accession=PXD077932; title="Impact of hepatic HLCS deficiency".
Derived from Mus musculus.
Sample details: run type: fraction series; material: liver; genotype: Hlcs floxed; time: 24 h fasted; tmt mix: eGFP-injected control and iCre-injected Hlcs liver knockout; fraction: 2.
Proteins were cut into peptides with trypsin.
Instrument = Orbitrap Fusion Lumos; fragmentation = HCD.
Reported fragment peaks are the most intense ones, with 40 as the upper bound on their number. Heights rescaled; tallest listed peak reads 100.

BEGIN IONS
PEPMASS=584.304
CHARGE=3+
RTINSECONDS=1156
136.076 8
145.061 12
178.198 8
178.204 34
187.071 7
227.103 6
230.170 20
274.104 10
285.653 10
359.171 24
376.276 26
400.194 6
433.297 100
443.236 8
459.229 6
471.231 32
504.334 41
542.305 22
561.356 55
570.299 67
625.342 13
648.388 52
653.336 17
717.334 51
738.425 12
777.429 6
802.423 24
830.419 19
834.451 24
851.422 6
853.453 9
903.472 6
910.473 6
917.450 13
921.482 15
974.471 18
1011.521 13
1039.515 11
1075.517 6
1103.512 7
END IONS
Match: RDQAVM[Oxidation]ISGESGAGK[TMT6plex] (confidence 99%)
Modified residues: oxidation on M6 and a TMT 6/10/11-plex tag on K15
Bonds covered: 12 of 14
From protein: Unconventional myosin-Ic (Myo1c, Q9WTI7)
Protein positions: 132-146
Measured neutral mass: 1749.890 Da
Residues the ladder does not order: R1-Q3
Marked peaks: 145.061 (SG internal), 187.071 (GE internal), 230.170 (tag ion), 274.104 (SGE internal), 285.653 (b5 2+), 359.171 (b6 2+), 376.276 (y1), 400.194 (b3), 433.297 (y2), 443.236 (a4), 459.229 (b8 2+), 471.231 (b4), 504.334 (y3), 542.305 (a5), 561.356 (y4), 570.299 (b5), 648.388 (y5), 653.336 (b6-CH4SO), 717.334 (b6), 777.429 (y6), 802.423 (a7), 830.419 (b7), 834.451 (y7), 853.453 (b8-CH4SO), 903.472 (y8-H2O), 910.473 (b9-CH4SO), 917.450 (b8), 921.482 (y8), 974.471 (b9), 1039.515 (b10-CH4SO), 1075.517 (a10), 1103.512 (b10)